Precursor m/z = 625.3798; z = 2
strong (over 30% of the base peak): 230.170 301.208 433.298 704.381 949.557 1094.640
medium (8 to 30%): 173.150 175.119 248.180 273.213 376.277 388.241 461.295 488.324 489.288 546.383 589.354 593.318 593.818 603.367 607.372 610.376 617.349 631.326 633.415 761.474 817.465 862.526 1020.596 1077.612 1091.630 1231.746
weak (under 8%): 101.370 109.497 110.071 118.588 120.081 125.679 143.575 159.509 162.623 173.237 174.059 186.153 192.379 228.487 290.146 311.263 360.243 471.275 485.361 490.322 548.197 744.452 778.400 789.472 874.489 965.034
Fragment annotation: 230.17 is cleaved tag, 273.21 is a1, 301.21 is b1, 360.24 is a2, 376.28 is y1, 388.24 is b2, 433.30 is y2, 461.30 is a3, 471.28 is b3-18, 489.29 is b3, 546.38 is y3, 589.35 is a4, 617.35 is b4, 633.42 is y4, 704.38 is b5, 744.45 is y5-17, 761.47 is y5, 789.47 is a6, 817.47 is b6, 862.53 is y6, 874.49 is b7, 949.56 is y7
Match: [TMT6plex]-ASTQSLGK[TMT6plex], 0.99
Molecular formula: C48[13C]8H98N12[15N]2O17
Calculated monoisotopic mass: 1248.7443 Da
Precursor neutral mass: 1248.745 Da
Residues the ladder does not order: none

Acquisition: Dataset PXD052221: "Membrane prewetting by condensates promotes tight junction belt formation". In terms of species, the sample is from Canis lupus familiaris. Sample conditions: strain: MDCK-II. Digest: trypsin. The instrument was Orbitrap Fusion Lumos.